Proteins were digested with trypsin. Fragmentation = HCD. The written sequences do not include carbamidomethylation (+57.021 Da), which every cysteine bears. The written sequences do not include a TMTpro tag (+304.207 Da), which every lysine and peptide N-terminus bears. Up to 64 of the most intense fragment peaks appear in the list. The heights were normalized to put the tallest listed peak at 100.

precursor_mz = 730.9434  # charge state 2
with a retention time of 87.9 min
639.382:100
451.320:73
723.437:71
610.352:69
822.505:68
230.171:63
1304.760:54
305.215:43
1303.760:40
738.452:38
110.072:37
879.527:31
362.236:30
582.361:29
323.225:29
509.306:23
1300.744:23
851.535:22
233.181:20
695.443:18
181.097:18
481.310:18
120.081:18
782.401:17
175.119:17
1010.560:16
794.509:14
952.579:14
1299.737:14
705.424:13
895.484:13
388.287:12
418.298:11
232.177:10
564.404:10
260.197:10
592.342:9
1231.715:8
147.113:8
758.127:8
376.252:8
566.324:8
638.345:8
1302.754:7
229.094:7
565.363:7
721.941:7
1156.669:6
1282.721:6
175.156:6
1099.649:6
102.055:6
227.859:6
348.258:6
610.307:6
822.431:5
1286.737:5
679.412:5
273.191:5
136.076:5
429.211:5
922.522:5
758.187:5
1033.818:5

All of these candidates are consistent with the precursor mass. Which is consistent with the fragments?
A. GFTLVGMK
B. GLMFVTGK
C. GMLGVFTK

Answer: A
Totals of matched b and y ions: 14 for A, 4 for B and 4 for C.

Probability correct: 99%
Assignments: 120.081 [F immonium] | 305.215 [tag ion] | 362.236 [b(1)] | 451.320 [y(1)] | 481.310 [a(2)] | 509.306 [b(2)] | 582.361 [y(2)] | 592.342 [b(3)-H2O] | 610.352 [b(3)] | 639.382 [y(3)] | 695.443 [a(4)] | 705.424 [b(4)-H2O] | 721.941 [precursor-H2O++] | 723.437 [b(4)] | 738.452 [y(4)] | 794.509 [a(5)] | 822.505 [b(5)] | 851.535 [y(5)] | 879.527 [b(6)] | 952.579 [y(6)] | 1010.560 [b(7)] | 1099.649 [y(7)]